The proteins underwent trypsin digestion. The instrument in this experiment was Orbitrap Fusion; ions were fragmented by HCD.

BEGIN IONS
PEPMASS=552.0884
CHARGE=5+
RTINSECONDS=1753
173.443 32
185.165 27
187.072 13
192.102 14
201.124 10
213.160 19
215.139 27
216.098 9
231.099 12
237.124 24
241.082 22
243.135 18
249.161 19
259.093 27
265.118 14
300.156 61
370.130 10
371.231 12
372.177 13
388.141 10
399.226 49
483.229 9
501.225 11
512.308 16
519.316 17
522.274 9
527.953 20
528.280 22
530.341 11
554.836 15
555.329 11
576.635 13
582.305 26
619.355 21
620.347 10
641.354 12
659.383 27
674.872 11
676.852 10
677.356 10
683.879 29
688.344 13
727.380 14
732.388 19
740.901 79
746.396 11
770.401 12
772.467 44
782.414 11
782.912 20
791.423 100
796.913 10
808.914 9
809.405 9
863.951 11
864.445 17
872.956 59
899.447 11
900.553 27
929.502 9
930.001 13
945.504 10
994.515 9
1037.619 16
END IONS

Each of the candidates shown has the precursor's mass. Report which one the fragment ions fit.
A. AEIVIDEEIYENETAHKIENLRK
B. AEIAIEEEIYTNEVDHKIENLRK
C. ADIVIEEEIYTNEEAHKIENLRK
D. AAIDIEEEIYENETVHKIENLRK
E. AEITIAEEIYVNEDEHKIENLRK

C, which is ADIVIEEEIYTNEEAHKIENLRK. The b and y ion matches total 15 for A, 7 for B, 22 for C, 7 for D and 7 for E.

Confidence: near certain
Marked peaks:
185.165 → internal-IV-CO
187.072 → b2
213.160 → internal-IV
215.139 → internal-IE-CO
216.098 → internal-TN
231.099 → internal-EE-CO
237.124 → internal-YT-CO
241.082 → internal-EE-H2O
243.135 → internal-IE
259.093 → internal-EE
265.118 → internal-YT
300.156 → b3
371.231 → a4
372.177 → internal-IEE
399.226 → b4
501.225 → internal-IEEE
512.308 → b5
519.316 → y8^2
527.953 → y13^3
530.341 → y4
554.836 → y9^2
582.305 → y14^3
619.355 → y10^2
641.354 → b6
659.383 → y5
674.872 → y11-H2O^2
683.879 → y11^2
732.388 → y12-NH3^2
740.901 → y12^2
770.401 → b7
772.467 → y6
782.414 → y13-H2O^2
782.912 → y13-NH3^2
791.423 → y13^2
863.951 → y14-H2O^2
864.445 → y14-NH3^2
872.956 → y14^2
899.447 → b8
900.553 → y7
929.502 → y15^2
930.001 → y15^2 M+1
994.515 → b9-H2O
1037.619 → y8